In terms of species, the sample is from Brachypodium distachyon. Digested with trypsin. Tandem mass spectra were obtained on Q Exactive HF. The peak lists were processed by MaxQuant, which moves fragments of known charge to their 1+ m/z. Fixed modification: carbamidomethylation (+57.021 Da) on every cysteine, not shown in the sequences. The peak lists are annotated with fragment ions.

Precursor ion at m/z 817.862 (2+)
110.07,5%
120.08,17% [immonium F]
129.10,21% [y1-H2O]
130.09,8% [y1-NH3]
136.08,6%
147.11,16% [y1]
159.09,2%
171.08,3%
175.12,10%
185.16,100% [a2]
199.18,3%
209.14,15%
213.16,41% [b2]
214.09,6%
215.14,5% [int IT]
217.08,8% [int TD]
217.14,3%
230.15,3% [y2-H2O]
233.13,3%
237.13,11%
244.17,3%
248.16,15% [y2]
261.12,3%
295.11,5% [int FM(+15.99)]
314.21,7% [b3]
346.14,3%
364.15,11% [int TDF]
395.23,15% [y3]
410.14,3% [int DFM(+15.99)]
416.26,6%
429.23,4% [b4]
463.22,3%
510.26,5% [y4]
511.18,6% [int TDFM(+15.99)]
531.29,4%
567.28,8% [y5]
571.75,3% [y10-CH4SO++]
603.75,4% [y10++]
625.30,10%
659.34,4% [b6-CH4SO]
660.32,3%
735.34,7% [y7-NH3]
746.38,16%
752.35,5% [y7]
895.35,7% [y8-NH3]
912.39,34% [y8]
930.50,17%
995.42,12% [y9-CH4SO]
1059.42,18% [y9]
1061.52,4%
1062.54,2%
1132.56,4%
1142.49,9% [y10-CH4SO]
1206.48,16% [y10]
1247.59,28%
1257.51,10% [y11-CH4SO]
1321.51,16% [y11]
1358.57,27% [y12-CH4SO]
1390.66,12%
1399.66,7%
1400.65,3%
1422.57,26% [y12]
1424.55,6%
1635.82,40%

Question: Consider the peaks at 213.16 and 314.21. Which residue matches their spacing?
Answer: The interval measures 101.05 and matches threonine (T), residue mass 101.05.

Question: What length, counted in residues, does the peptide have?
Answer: Length: 14 residues.

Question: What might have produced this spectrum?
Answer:
1. VITDFM(+15.99)CQGGDFTK - 99%

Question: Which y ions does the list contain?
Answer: y1, y2, y3, y4, y5, y7, y8, y9, y10, y11 and y12.

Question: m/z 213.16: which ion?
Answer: At m/z 213.16 the ion is b2, which denotes the first 2 residues (VI), charge 1+.

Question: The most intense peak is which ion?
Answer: m/z 185.16: a2, the first 2 residues (VI), charge 1+, minus CO.